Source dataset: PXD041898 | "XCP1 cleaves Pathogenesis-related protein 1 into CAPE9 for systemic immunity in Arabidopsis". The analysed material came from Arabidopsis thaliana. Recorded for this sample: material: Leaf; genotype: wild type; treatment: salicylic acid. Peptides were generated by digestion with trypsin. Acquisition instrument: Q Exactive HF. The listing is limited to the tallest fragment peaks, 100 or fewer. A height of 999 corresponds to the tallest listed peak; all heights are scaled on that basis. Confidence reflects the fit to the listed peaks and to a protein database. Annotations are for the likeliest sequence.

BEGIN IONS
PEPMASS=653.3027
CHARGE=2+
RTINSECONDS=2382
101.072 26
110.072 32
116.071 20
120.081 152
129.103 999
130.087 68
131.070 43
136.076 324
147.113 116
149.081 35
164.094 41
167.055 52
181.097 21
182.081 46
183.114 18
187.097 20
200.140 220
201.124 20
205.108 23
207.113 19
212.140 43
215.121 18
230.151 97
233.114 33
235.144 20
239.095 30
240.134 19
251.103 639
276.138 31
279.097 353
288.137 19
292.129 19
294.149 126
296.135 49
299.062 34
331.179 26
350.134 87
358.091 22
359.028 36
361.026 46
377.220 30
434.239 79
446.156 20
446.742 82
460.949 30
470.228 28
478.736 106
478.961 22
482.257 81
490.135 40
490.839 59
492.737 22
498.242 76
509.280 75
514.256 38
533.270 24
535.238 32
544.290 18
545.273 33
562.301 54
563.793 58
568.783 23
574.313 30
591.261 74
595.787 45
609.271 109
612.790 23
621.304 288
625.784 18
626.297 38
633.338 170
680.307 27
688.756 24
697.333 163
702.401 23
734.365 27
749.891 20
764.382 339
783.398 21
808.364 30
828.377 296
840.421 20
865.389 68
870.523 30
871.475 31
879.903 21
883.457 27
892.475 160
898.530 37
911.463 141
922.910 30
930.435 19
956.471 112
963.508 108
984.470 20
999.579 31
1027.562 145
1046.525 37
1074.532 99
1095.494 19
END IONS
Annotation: y(1) +K at 147.113 | y(2) +M[Oxidation] at 294.149 | y(4) +GF at 498.242 | y(5) +Q at 626.297 | y(6) +A at 697.333 | y(7) +M at 828.377 | y(8) +K at 956.471 | y(8)(2+) at 478.736 | y(9)(2+) +A at 514.256 | y(10)(2+) +Y at 595.787 | b(2) +DY at 279.097 | b(3) +A at 350.134 | b(5) +KM at 609.271 | b(6) +A at 680.307 | b(7) +Q at 808.364 | b(8) +G at 865.389 | y(1)-H2O at 129.103 | y(1)-NH3 at 130.087 | y(2)-CH4SO at 230.151 | y(2)-H2O at 276.138 | y(3)-CH4SO at 377.220 | y(4)-CH4SO at 434.239 | y(5)-CH4SO at 562.301 | y(6)-CH4SO at 633.338 | y(8)-CH4SO at 892.475 | y(8)-CH4SO(2+) at 446.742 | y(8)-NH3(2+) at 470.228 | y(9)-CH4SO at 963.508 | y(9)-CH4SO(2+) at 482.257 | y(10)-CH4SO(2+) at 563.793 | b(5)-H2O at 591.261 | b(5)-H2O(2+) at 296.135 | b(10)-CH4SO at 1095.494 | a(2) at 251.103 | prec-CH4SO(2+) at 621.304 | int(AKM) at 331.179 | imm. Q at 101.072 | imm. F at 120.081 | imm. Y at 136.076
Candidate sequences: {"DYAKMAQGFM[Oxidation]K": "99%"}
Mods: oxidation on M10; Chemical formula: C57H88N14O17S2; Mass error: +1.2 ppm; Cleavages seen: 10 of 10; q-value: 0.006; Order not shown by the fragments: none